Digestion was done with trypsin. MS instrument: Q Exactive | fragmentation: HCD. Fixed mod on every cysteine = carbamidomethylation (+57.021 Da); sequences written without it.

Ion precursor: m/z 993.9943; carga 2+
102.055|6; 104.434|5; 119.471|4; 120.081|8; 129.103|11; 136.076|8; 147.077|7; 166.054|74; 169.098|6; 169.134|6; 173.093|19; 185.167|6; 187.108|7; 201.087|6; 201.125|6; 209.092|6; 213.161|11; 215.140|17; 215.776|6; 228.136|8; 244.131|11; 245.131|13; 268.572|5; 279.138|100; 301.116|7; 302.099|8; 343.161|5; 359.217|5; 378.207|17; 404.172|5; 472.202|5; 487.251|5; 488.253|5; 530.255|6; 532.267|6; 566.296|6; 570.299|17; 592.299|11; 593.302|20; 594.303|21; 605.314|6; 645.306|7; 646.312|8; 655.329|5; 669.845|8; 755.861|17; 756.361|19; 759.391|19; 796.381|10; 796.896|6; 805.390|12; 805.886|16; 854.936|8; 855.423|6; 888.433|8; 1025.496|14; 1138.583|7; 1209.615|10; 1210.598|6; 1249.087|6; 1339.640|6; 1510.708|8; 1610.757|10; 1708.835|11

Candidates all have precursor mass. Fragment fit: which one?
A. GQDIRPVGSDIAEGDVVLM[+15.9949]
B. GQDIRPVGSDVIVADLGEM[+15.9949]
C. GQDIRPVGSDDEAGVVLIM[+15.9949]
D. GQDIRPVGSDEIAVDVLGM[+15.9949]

A fits best. Series b and y, matched ions: 16 for A, 4 for B, 7 for C and 5 for D.

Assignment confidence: 0.99
Ion assignments: immonium E at 102.055, y1 at 166.054, internal AE-CO at 173.093, internal VL-CO at 185.167, internal AE at 201.087, internal VL at 213.161, y2-CH4SO at 215.140, internal VGS at 244.131, y2 at 279.138, b3 at 301.116, internal EGD at 302.099, y3 at 378.207, b5 at 570.299, y5 at 592.299, b12(2+) at 605.314, b13(2+) at 669.845, b15(2+) at 755.861, b15(2+) 13C at 756.361, b16-H2O(2+) at 796.381, b16-NH3(2+) at 796.896, b16(2+) at 805.390, b16(2+) 13C at 805.886, b17(2+) at 854.936, b10 at 1025.496, b11 at 1138.583, b12 at 1209.615, b15 at 1510.708, b17 at 1708.835